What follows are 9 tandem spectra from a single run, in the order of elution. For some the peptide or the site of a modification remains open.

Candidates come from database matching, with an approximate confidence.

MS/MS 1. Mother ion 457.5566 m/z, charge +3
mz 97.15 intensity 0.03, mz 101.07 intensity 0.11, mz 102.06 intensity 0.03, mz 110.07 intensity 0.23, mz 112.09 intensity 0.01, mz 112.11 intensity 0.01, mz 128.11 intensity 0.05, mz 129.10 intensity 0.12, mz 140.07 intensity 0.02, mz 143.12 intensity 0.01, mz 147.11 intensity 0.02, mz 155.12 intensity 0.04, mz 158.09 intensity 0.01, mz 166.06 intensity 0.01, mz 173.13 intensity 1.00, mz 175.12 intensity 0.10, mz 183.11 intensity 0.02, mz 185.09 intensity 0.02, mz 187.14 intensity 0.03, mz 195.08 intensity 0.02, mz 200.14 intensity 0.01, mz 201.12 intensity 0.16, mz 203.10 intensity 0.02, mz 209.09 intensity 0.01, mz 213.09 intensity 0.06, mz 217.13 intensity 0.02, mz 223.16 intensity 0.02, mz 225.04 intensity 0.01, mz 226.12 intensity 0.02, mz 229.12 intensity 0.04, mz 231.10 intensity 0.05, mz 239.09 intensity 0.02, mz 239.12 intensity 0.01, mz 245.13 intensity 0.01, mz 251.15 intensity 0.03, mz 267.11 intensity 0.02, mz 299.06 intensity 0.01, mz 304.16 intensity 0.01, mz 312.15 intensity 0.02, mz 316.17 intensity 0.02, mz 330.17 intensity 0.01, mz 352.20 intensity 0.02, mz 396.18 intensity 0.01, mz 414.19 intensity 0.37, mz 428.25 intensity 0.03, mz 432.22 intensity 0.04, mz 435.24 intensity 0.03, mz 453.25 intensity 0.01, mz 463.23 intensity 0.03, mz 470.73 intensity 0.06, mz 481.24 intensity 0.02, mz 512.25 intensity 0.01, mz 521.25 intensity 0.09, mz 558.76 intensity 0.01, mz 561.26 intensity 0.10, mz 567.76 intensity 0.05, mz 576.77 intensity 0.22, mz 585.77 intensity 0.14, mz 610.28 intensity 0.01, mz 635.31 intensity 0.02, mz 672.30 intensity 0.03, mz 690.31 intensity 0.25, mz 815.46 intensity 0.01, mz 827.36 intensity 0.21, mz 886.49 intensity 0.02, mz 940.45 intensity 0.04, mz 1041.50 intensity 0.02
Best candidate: unknown
Precursor neutral mass: 1369.648 Da

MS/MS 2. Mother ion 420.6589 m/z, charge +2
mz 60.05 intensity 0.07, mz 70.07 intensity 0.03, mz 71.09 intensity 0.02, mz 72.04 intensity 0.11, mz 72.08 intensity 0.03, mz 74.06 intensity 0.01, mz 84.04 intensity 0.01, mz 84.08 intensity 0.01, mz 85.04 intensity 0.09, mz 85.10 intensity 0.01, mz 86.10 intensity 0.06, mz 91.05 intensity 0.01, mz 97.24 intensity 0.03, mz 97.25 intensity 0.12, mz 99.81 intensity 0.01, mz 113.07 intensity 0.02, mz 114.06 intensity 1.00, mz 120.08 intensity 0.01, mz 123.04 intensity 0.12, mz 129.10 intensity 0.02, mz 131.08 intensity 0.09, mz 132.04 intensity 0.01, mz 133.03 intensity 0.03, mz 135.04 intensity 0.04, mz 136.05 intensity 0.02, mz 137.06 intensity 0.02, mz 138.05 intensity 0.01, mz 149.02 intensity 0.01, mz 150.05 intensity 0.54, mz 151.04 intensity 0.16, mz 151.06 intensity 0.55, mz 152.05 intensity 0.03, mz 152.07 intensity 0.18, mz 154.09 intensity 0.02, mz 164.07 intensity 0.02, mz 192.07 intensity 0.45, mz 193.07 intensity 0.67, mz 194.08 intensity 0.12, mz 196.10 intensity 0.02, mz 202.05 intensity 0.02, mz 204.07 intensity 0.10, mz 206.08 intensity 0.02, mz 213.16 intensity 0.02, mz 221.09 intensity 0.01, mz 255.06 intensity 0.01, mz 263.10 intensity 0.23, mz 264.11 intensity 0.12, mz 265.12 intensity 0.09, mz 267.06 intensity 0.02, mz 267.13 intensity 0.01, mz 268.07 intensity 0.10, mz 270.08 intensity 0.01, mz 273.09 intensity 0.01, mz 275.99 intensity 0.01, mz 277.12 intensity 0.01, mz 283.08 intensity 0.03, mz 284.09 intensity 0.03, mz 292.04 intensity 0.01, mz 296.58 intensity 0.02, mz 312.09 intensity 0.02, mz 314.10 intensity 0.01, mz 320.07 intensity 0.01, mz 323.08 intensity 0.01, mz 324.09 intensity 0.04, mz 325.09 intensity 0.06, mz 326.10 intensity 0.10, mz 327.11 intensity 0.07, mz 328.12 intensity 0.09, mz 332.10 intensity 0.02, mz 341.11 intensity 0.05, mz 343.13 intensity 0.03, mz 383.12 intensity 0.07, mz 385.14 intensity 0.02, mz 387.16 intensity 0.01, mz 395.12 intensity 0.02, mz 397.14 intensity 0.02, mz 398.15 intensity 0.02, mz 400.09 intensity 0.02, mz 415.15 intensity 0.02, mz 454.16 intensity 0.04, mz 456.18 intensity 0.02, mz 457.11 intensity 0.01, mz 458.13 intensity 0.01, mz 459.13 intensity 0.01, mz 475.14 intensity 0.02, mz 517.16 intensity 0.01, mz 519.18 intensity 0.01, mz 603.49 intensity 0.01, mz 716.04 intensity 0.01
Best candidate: unassigned
Precursor neutral mass: 839.303 Da

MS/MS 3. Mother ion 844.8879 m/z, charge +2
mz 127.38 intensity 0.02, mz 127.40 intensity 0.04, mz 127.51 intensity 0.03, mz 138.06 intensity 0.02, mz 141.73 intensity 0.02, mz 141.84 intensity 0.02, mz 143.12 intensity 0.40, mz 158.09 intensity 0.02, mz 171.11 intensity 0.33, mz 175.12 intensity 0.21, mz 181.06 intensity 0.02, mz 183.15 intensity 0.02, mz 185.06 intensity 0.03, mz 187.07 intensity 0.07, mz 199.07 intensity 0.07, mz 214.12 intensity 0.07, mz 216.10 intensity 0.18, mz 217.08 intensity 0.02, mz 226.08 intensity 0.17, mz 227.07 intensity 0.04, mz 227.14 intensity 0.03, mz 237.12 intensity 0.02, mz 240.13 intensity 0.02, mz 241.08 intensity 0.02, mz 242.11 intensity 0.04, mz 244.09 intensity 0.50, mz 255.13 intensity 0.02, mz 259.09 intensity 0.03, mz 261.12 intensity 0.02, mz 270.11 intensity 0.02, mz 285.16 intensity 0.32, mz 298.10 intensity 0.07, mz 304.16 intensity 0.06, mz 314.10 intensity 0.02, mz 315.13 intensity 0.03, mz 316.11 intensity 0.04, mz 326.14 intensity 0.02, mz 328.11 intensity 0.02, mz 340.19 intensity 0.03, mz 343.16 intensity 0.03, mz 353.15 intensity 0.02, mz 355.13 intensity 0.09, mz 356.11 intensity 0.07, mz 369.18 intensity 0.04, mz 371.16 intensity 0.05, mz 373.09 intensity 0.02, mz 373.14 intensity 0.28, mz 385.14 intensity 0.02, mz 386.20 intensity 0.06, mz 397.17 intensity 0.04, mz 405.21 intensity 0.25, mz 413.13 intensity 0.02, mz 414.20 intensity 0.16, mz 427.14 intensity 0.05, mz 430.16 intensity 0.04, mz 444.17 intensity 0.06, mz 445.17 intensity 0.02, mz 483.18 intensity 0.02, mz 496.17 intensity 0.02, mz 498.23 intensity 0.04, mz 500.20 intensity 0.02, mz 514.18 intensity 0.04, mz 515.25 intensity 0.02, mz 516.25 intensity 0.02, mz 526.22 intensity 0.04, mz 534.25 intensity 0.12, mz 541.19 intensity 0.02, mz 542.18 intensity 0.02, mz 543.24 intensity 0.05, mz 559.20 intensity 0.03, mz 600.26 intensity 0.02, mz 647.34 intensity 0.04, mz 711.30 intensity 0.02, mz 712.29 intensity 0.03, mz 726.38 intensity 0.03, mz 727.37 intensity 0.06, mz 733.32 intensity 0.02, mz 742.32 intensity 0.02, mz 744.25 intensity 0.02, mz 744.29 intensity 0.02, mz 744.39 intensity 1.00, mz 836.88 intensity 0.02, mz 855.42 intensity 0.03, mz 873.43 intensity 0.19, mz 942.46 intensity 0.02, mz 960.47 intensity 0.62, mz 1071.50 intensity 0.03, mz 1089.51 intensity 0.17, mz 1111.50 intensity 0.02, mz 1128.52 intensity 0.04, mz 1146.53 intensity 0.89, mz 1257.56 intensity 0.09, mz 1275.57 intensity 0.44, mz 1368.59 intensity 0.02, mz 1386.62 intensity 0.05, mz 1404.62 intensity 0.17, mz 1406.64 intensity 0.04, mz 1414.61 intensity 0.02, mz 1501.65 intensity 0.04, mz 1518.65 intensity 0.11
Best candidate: unassigned
Precursor neutral mass: 1687.761 Da

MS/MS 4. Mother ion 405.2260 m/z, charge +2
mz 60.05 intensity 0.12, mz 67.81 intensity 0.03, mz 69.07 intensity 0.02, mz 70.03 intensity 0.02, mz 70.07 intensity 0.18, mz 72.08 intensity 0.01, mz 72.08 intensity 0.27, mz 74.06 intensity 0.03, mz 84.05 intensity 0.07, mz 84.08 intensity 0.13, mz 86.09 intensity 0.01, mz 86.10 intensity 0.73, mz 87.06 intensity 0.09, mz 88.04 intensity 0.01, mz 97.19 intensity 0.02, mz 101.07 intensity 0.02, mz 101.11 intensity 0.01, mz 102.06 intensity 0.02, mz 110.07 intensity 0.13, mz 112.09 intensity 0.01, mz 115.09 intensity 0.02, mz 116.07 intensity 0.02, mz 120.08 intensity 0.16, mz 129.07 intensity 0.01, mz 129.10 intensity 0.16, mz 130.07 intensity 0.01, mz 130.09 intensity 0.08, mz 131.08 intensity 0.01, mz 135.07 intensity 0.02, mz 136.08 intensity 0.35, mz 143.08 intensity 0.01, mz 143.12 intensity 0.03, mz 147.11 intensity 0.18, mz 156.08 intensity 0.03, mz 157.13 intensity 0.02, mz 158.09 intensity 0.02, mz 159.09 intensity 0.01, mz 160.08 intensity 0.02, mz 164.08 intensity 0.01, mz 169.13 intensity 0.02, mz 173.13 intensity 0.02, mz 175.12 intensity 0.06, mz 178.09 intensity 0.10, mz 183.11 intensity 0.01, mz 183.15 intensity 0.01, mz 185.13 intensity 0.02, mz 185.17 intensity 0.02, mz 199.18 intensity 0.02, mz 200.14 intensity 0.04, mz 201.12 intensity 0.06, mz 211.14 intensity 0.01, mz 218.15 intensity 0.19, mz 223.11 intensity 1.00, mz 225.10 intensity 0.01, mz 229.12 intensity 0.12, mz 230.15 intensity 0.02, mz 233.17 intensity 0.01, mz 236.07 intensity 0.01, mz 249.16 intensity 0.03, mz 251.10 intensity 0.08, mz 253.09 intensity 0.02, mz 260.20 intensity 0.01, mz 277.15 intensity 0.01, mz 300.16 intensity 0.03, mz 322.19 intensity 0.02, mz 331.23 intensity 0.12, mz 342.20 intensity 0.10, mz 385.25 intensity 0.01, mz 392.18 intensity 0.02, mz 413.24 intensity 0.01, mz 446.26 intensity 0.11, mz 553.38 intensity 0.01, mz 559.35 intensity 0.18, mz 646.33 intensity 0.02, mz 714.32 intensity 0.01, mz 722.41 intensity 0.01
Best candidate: SYLDIAK 95%
Mods: none
Elemental formula: C37H60N8O12
Precursor error: +5.4 ppm
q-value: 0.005
Precursor neutral mass: 808.437 Da
Fragment assignments: 147.11 = y1, 218.15 = y2, 331.23 = y3, 446.26 = y4, 559.35 = y5, 722.41 = y6, 251.10 = b2, 129.10 = y1-H2O, 130.09 = y1-NH3, 200.14 = y2-H2O, 201.12 = y2-NH3, 60.05 = a1, 223.11 = a2, 157.13 = internal IA-CO, 185.13 = internal IA, 229.12 = internal LD, 249.16 = internal YL-CO, 277.15 = internal YL, 300.16 = internal DIA, 342.20 = internal LDI, 392.18 = internal YLD, 413.24 = internal LDIA, 84.08 = immonium K-NH3, 86.10 = immonium L/I, 88.04 = immonium D, 101.11 = immonium K, 136.08 = immonium Y

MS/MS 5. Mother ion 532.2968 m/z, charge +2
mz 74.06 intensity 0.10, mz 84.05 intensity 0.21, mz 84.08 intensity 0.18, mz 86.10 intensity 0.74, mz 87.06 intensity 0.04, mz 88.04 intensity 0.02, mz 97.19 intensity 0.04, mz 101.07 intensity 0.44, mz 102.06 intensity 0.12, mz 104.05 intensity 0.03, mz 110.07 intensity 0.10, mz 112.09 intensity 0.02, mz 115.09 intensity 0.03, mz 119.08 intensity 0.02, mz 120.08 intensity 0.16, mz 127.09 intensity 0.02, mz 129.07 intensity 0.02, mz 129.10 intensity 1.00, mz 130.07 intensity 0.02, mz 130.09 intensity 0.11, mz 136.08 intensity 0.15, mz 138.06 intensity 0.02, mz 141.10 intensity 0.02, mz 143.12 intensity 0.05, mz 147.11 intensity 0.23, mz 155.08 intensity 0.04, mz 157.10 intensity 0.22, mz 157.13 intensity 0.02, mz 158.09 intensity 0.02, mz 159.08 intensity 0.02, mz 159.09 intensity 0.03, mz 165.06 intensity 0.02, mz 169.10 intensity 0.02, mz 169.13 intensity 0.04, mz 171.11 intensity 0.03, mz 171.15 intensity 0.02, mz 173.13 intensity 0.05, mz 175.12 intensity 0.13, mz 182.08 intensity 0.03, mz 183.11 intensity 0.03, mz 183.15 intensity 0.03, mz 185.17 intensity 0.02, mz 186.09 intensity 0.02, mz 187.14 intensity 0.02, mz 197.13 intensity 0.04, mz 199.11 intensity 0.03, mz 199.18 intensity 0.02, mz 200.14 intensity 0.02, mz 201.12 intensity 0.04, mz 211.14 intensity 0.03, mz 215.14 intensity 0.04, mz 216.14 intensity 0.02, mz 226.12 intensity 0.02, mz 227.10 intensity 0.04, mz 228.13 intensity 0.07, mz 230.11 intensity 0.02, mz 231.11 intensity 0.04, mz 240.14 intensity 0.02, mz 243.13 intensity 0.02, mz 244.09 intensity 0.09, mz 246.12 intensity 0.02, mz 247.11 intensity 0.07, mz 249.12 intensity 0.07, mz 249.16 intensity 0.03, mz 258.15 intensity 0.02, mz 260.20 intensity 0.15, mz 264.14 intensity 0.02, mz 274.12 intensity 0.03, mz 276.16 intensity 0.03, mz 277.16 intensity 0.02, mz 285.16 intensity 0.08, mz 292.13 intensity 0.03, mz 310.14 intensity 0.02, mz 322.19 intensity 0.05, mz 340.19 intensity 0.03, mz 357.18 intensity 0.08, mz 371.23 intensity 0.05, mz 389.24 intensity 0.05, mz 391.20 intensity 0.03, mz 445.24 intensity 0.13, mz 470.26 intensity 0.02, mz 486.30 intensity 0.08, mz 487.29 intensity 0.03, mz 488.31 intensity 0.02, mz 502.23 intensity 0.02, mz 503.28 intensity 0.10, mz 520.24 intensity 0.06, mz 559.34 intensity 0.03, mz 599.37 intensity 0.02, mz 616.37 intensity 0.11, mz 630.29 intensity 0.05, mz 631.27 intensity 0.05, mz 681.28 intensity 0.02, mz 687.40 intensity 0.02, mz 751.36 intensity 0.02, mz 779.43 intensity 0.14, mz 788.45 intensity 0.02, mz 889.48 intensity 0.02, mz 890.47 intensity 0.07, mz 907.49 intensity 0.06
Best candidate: GVQYLNEIK 98%
Mods: none
Elemental formula: C48H78N12O15
Precursor error: +7.6 ppm
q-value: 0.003
Precursor neutral mass: 1062.579 Da
Fragment assignments: 147.11 = y1, 260.20 = y2, 389.24 = y3, 503.28 = y4, 616.37 = y5, 779.43 = y6, 907.49 = y7, 157.10 = b2, 285.16 = b3, 130.09 = y1-NH3, 371.23 = y3-H2O, 889.48 = y7-H2O, 890.47 = y7-NH3, 445.24 = y7-H2O++, 129.10 = a2, 200.14 = internal VQ-CO, 215.14 = internal EI-CO, 228.13 = internal VQ, 243.13 = internal EI, 244.09 = internal NE, 249.16 = internal YL-CO, 264.14 = internal QY-CO, 277.16 = internal YL, 292.13 = internal QY, 357.18 = internal LNE, 391.20 = internal VQY, 470.26 = internal LNEI, 520.24 = internal YLNE, 84.05 = immonium E-H2O, 84.08 = immonium K-NH3, 86.10 = immonium L/I, 87.06 = immonium N, 101.07 = immonium Q, 102.06 = immonium E, 136.08 = immonium Y

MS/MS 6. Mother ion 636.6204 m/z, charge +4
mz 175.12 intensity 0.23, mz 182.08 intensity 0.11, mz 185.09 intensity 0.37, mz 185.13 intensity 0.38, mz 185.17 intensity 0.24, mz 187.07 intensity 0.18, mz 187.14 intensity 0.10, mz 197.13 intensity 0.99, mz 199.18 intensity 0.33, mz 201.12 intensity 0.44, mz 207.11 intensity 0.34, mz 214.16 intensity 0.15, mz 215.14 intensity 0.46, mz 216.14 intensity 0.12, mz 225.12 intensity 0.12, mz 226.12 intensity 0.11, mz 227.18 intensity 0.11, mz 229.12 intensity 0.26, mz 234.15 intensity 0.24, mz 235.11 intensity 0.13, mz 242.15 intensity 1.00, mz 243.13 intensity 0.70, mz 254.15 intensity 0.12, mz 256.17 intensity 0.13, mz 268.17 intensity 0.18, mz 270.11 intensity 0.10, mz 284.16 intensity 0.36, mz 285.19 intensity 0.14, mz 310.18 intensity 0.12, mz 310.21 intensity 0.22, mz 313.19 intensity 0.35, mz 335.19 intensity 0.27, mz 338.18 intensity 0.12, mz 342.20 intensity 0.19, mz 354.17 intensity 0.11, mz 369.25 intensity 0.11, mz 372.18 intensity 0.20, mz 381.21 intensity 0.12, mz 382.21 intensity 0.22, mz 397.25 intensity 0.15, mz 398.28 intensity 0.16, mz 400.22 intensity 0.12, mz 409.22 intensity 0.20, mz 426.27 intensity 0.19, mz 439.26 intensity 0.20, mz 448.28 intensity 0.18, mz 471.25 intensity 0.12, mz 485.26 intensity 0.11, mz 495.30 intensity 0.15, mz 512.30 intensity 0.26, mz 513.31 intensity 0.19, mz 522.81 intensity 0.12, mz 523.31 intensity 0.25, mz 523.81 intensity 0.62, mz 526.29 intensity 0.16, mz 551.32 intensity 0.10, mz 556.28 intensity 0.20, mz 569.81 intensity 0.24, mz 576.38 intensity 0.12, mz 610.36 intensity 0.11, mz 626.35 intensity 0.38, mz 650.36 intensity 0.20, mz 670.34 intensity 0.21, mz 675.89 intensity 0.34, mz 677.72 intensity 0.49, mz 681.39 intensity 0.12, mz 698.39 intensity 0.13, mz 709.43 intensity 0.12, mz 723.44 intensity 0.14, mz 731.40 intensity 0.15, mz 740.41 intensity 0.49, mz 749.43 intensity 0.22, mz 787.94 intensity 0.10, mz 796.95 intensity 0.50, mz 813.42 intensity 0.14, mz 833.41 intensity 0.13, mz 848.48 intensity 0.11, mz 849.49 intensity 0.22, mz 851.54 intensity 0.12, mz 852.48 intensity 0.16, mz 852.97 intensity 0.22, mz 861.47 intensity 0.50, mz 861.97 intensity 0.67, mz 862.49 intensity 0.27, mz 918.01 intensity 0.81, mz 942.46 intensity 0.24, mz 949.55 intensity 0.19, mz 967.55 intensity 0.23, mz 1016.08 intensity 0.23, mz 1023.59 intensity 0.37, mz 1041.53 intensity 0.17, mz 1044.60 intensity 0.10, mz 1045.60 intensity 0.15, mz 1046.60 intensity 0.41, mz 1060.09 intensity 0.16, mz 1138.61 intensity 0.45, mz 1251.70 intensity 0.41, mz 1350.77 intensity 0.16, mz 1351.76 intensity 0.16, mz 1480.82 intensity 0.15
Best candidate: AGLALSPVIELEVLDGDKFKLTSK 99%
Mods: none
Elemental formula: C116H195N27O36
Precursor error: +10.5 ppm
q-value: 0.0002
Precursor neutral mass: 2542.452 Da
Fragment assignments: 234.15 = y2, 335.19 = y3, 448.28 = y4, 576.38 = y5, 723.44 = y6, 851.54 = y7, 1023.59 = y9, 512.30 = y9++, 1138.61 = y10, 569.81 = y10++, 1251.70 = y11, 626.35 = y11++, 1350.77 = y12, 675.89 = y12++, 740.41 = y13++, 796.95 = y14++, 861.47 = y15++, 918.01 = y16++, 967.55 = y17++, 1016.08 = y18++, 677.72 = y18+++, 242.15 = b3, 313.19 = b4, 426.27 = b5, 513.31 = b6, 610.36 = b7, 709.43 = b8, 216.14 = y2-H2O, 949.55 = y8-NH3, 731.40 = y13-H2O++, 787.94 = y14-H2O++, 852.48 = y15-H2O++, 852.97 = y15-NH3++, 495.30 = b6-H2O, 214.16 = a3, 285.19 = a4, 398.28 = a5, 848.48 = precursor+++, 185.09 = internal SP, 185.13 = internal LA, 187.14 = internal LT-CO, 197.13 = internal PV, 201.12 = internal LS, 215.14 = internal LT, 225.12 = internal IE-H2O, 229.12 = internal EV, 243.13 = internal IE, 284.16 = internal SPV, 310.21 = internal PVI, 342.20 = internal VIE, 354.17 = internal ELE-H2O, 372.18 = internal ELE, 397.25 = internal LSPV, 439.26 = internal PVIE, 471.25 = internal ELEV, 485.26 = internal IELE, 861.97 = y15++ iso1, 1351.76 = y12 iso1
Probable co-eluting peptide: SFGDVSSSVVEDFGLAYK, 3+, precursor 636.31. Ions: 235.11 = b2, 310.18 = y2, 381.21 = y3, 551.32 = y5, 698.39 = y6, 813.42 = y7, 942.46 = y8, 1041.53 = y9

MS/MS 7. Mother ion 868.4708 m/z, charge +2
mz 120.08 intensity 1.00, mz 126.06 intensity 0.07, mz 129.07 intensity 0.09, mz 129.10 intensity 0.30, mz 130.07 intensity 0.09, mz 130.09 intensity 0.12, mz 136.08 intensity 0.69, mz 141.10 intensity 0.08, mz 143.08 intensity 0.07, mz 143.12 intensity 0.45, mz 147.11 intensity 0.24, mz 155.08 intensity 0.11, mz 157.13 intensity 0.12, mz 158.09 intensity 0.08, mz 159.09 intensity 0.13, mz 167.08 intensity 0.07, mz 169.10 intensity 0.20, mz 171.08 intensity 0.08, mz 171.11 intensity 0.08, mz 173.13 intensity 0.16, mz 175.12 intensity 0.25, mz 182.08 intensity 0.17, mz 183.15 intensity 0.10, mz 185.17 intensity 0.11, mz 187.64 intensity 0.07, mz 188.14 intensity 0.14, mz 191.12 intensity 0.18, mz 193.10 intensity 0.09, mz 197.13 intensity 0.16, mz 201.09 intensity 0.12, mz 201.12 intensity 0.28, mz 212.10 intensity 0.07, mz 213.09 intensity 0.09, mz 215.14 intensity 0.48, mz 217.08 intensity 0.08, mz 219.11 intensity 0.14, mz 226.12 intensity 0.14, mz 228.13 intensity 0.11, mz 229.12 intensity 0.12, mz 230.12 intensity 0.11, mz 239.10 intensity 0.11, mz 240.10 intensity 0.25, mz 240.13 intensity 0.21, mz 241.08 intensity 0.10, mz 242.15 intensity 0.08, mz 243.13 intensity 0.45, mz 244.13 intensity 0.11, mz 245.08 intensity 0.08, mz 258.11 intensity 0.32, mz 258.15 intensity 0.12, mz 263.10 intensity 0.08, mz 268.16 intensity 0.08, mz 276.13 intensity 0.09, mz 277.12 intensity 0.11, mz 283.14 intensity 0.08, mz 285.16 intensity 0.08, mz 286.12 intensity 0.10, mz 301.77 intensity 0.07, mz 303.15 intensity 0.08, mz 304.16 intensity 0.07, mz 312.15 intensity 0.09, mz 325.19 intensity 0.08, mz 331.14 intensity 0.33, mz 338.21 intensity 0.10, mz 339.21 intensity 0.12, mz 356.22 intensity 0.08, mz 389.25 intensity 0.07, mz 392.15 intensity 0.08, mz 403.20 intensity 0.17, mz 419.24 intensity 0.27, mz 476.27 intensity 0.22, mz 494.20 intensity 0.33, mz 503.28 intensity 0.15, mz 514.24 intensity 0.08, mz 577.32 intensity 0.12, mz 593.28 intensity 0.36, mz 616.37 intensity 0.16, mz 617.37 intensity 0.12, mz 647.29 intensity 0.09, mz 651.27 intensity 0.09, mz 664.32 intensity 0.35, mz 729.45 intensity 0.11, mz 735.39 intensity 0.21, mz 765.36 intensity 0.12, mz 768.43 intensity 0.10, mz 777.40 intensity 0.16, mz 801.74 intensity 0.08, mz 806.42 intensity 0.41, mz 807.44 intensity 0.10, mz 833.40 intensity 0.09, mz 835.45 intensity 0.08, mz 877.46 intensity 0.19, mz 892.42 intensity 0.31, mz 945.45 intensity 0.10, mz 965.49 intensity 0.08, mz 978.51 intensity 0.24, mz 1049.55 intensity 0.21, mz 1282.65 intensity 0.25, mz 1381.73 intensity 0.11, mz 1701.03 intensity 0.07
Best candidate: unassigned
Precursor neutral mass: 1734.927 Da

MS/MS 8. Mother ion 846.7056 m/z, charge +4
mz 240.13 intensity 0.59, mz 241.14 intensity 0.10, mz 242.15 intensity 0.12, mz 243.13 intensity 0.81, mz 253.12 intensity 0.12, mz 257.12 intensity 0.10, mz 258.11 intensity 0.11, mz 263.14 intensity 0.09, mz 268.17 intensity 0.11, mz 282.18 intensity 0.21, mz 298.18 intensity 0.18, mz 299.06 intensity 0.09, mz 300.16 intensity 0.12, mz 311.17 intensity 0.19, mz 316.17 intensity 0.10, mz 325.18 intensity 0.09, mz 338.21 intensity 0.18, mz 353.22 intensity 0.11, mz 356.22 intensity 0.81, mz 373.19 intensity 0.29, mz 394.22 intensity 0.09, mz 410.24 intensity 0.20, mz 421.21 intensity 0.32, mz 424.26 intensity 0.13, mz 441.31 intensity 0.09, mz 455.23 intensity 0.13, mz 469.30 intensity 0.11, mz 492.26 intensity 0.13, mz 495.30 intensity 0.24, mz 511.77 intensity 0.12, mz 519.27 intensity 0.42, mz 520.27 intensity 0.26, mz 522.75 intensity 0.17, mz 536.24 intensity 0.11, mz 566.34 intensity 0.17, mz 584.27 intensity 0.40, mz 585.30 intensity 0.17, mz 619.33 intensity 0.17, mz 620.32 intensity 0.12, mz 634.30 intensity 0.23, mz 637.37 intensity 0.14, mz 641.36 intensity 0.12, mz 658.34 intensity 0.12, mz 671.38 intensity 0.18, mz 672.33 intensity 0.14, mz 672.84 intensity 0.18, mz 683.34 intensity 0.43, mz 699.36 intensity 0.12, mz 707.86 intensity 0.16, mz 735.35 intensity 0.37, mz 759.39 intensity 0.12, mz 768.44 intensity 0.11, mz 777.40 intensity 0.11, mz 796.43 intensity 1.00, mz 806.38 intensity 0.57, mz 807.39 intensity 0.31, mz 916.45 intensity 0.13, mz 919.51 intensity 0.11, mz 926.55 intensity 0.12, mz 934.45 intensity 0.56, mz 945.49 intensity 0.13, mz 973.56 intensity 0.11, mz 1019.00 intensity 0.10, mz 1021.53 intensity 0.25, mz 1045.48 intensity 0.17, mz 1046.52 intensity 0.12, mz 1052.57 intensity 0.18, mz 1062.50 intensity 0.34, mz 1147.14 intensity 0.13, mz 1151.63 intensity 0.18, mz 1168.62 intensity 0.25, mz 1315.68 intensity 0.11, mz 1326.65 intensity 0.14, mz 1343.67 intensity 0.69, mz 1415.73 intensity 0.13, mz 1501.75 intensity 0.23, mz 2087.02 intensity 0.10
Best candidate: ELLLPPPYEVLPQFFVSAPALQQATDAC(+57.02)LR 90%
Mods: carbamidomethylation on C28
Elemental formula: C157H243N37O44S
Precursor error: +8.8 ppm
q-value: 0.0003
Precursor neutral mass: 3382.793 Da
Fragment assignments: 519.27 = y4, 634.30 = y5, 735.35 = y6, 806.38 = y7, 934.45 = y8, 1062.50 = y9, 1343.67 = y12, 672.33 = y12++, 707.86 = y13++, 1501.75 = y14, 243.13 = b2, 356.22 = b3, 469.30 = b4, 1052.57 = b9, 1151.63 = b10, 916.45 = y8-H2O, 1045.48 = y9-NH3, 522.75 = y9-H2O++, 1326.65 = y12-NH3, 338.21 = b3-H2O, 441.31 = a4, 240.13 = internal APA, 282.18 = internal PAL, 353.22 = internal APAL, 373.19 = internal PQF, 394.22 = internal FFV, 455.23 = internal PPPY, 584.27 = internal PPPYE, 619.33 = internal PQFFV, 683.34 = internal PPPYEV, 672.84 = y12++ iso1

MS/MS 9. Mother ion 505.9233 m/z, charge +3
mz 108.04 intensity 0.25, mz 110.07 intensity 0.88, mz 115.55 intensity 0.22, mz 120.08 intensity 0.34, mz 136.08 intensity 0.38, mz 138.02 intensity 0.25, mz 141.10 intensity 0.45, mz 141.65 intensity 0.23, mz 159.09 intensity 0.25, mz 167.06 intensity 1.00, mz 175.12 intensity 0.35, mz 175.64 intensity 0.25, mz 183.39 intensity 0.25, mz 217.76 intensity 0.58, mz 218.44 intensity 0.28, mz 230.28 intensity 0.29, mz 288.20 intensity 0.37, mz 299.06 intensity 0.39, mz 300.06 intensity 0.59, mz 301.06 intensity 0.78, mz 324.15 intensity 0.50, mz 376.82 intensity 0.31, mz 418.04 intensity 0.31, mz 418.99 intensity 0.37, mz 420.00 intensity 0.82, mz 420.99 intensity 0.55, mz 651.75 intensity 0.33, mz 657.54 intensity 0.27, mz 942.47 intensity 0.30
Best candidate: no reliable match
Precursor neutral mass: 1514.748 Da

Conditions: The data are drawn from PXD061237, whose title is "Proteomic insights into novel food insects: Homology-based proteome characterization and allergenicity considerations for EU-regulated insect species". Conditions of this sample: material: dried whole insect powder. The protein sample was treated with trypsin for digestion. Instrument of acquisition: Q Exactive HF.